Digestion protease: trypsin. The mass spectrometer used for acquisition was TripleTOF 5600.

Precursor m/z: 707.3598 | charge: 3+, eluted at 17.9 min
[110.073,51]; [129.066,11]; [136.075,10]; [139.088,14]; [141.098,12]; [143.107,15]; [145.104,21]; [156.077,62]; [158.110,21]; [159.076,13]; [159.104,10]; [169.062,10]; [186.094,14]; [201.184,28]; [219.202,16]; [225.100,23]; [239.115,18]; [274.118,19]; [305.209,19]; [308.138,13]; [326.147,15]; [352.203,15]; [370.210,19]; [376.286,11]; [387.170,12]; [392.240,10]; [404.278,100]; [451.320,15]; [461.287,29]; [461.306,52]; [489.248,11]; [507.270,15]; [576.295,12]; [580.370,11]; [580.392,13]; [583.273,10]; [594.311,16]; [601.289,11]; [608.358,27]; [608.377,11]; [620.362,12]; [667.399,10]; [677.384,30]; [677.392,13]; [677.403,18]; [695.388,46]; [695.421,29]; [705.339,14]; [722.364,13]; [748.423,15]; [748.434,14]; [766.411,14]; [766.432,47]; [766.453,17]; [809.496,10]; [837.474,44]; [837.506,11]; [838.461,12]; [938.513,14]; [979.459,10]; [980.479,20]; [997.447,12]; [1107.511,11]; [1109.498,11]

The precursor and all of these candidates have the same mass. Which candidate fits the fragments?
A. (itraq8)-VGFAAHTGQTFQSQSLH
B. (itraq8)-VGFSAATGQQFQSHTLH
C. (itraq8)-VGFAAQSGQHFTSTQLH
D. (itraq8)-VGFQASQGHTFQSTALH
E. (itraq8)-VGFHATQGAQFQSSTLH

B - (itraq8)-VGFSAATGQQFQSHTLH. The counts of b and y ions that match are 4 for A, 11 for B, 4 for C, 4 for D and 5 for E.

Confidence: 99%
Peak annotations:
ion	m/z
y1	156.08
y3	370.21
y4	507.27
y5	594.31
y6	722.36
b1	404.28
b2	461.31
b3	608.38
b5	766.43
b6	837.47
b7	938.51
y3-H2O	352.20
y4-H2O	489.25
y5-H2O	576.30
y6-NH3	705.34
y8-H2O	979.46
y10-NH3 2+	583.27
b4-H2O	677.39
b5-H2O	748.43
a1	376.29
a3	580.37
int. SA	159.08
int. SH	225.10
int. HT	239.12
int. SHT-H2O	308.14
int. SHT	326.15
imm. H	110.07